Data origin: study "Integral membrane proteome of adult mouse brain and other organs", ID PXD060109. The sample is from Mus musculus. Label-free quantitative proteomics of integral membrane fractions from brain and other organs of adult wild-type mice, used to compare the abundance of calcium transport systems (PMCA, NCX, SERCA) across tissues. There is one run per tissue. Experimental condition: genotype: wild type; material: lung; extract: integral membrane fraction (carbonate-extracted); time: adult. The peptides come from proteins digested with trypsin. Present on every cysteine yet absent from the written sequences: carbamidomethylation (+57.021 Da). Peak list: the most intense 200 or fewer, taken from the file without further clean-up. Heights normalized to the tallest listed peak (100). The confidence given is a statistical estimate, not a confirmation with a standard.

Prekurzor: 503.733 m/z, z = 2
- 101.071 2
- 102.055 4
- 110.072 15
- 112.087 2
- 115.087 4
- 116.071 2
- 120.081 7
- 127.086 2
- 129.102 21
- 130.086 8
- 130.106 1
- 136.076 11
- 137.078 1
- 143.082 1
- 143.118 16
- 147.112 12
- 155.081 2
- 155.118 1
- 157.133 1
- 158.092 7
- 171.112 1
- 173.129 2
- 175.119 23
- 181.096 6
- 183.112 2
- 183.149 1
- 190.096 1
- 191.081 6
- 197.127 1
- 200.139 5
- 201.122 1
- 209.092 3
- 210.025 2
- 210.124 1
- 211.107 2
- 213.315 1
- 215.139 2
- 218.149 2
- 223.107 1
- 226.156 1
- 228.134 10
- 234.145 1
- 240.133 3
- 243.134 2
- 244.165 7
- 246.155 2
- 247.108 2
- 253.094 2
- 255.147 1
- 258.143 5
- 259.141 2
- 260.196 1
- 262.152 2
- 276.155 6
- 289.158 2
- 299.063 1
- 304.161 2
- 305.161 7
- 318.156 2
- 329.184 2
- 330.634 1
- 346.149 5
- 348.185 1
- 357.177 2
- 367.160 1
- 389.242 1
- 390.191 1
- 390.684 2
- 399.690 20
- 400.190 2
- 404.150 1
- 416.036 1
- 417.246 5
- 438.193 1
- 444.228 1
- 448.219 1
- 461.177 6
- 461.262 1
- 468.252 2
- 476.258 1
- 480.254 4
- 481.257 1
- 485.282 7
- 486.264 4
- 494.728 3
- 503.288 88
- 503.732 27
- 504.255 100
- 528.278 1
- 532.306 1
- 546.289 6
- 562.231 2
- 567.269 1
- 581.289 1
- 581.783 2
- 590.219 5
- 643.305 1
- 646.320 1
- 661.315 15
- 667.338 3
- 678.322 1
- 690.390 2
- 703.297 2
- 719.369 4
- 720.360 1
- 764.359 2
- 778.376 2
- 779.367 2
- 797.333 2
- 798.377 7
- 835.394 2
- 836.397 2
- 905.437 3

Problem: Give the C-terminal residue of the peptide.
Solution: R, that is, arginine.

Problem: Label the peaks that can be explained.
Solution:
175.12  y1+ +R
304.16  y2+ +E
417.25  y3+ +L
546.29  y4+ +E
661.32  y5+ +D
798.38  y6+ +H
399.69  y6++
448.22  y7++ +P
209.09  b2+ +(-17.03)-QP
346.15  b3+ +H
461.18  b4+ +D
590.22  b5+ +E
703.30  b6+ +L
158.09  y1-NH3+
528.28  y4-H2O+
643.31  y5-H2O+
390.68  y6-H2O++
191.08  b2-H2O+
181.10  a2+
318.16  a3+
494.73  precursor-H2O++
503.73  precursor++
101.07  immonium Q
102.06  immonium E
110.07  immonium H
112.09  immonium R-NH3
400.19  y6++ iso1

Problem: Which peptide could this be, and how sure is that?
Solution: {"(-17.03)-QPHDELER": "high"}

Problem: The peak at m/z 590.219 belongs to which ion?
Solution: What appears at m/z 590.219 is b5+, namely the first 5 residues (QPHDE), charge 1+.

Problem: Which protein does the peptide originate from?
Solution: Endosomal/lysosomal proton channel TMEM175 (Tmem175, Q9CXY1), residues 365 to 372.

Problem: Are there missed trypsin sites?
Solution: None present.

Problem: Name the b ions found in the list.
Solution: b2, b3, b4, b5 and b6.